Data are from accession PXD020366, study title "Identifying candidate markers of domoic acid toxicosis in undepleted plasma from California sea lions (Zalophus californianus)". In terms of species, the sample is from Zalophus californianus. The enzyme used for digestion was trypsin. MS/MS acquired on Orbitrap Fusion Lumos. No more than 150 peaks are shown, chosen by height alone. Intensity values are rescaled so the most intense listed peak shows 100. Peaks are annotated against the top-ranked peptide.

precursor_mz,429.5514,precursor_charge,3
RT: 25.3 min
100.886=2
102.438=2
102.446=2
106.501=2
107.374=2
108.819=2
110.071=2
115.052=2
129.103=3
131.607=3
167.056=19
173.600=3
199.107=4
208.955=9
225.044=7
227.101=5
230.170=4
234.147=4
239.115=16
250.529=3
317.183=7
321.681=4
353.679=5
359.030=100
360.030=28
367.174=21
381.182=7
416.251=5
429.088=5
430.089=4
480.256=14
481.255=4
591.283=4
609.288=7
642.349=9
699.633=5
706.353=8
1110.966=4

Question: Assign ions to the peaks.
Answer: 234.147 y2 +SK; 381.182 y3 +M[+15.9949]; 609.288 y5 +EV; 706.353 y6 +P; 353.679 y6++; 239.115 b2 +TH; 367.174 b3 +Q; 480.256 b4 +L; 129.103 y1-H2O; 317.183 y3-CH4SO; 416.251 y4-CH4SO; 591.283 y5-H2O; 642.349 y6-CH4SO; 110.071 imm. H; 481.255 b4 isotope

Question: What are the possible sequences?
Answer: THQLTPEVM[+15.9949]SK, probability 0.99

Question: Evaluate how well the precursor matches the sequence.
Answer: Referenced to the computed m/z of 429.5518, the error is -1.0 ppm.

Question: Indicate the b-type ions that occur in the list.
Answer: b2, b3 and b4.

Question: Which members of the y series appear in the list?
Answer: y2, y3, y5 and y6.

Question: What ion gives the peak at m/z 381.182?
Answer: m/z 381.182 is identified as y3, representing the last 3 residues (MSK), charge 1+.